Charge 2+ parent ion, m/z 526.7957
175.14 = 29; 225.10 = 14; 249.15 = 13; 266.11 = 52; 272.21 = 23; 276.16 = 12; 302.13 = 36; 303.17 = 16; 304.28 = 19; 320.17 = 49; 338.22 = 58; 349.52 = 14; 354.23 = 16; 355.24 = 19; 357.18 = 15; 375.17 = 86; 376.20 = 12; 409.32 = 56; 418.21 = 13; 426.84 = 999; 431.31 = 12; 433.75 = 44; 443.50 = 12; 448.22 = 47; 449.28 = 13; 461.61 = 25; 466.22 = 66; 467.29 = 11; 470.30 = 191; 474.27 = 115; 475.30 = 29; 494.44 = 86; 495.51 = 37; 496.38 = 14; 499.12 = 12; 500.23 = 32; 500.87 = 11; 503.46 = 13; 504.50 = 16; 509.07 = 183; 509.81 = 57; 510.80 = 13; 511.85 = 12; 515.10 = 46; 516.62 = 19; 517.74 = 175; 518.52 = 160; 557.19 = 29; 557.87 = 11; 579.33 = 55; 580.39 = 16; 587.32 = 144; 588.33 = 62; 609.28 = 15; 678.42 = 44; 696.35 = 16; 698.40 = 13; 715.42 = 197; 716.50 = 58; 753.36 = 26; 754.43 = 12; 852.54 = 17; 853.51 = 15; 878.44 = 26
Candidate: LSHQLVAER [0.99]
Chemical formula: C45H77N15O14
Monoisotopic mass: 1051.5774 Da
Precursor mass error: -0.6 ppm
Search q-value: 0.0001
Order taken from the database: A7-E8
Matched peaks: y_1 at 175.14 | y_3 at 375.17 | y_4 at 474.27 | y_5 at 587.32 | y_6 at 715.42 | y_7^2 at 426.84 | y_8^2 at 470.30 | b_3 at 338.22 | b_4 at 466.22 | b_5 at 579.33 | b_6 at 678.42 | b_8 at 878.44 | b_3-H2O at 320.17 | b_4-H2O at 448.22 | parent-H2O^2 at 517.74 | y_3+i at 376.20 | b_4+i at 467.29 | y_4+i at 475.30 | b_5+i at 580.39 | y_5+i at 588.33 | y_6+i at 716.50

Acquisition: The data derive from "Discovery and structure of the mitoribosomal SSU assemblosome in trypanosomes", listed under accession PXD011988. Taxonomy: Trypanosoma brucei brucei TREU927. Conditions of this sample: strain: TREU927; material: affinity-purified mitoribosomal small subunit assembly intermediate. Protein cleavage by trypsin. Instrument: LTQ Orbitrap Elite. Fragment tolerance: 0.5 m/z.